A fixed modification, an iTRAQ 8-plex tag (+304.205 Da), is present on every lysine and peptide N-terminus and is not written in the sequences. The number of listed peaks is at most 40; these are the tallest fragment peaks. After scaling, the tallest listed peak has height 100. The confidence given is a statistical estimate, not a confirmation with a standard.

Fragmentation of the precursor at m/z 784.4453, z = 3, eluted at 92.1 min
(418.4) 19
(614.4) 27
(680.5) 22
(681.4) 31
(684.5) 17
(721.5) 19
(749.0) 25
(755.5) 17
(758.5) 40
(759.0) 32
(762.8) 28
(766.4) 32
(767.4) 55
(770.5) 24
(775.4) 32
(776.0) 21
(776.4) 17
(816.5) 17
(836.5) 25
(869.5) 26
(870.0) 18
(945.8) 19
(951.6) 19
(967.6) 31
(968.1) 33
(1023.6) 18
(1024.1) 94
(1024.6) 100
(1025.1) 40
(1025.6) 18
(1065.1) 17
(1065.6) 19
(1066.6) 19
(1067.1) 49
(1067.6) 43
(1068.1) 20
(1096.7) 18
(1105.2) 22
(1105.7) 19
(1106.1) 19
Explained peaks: 614.4 -> y2 +YK; 758.5 -> y7++; 967.6 -> y11++; 418.4 -> b1 +L; 721.5 -> b4 +TSD; 836.5 -> b5 +D; 684.5 -> b7++ +VK; 749.0 -> b8++ +E; 869.5 -> b10++ +QI
First choice: LTSDDVKEQIYK
Conf.: strong, 90%
PTMs: only the fixed ones
Formula: C84[13C]21H175N24[15N]3O32
Calculated mass: 2350.3512 Da
Mass error: -15.8 ppm
Matched intensity: 20%
Bond coverage: 6 of 11
Observed mass: 2350.314 Da
Residues whose order the peaks leave open: T2-D4, V6-K7, Q9-I10, Y11-K12

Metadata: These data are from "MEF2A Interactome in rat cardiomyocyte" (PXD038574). Sample origin: Rattus norvegicus. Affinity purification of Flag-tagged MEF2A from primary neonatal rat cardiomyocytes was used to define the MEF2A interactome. Experimental condition: strain: Sprague Dawley; material: primary neonatal cardiomyocytes; treatment: anti-Flag immunoprecipitation; medium: DMEM/F12 with 10% fetal bovine serum; mixed conditions: 3 Flag-MEF2A transfected and 3 non-transfected control IPs. Peptides were generated by digestion with trypsin. Run on Orbitrap Fusion, fragmented with CID. Fragment masses are of low resolution, good to about 0.5 m/z.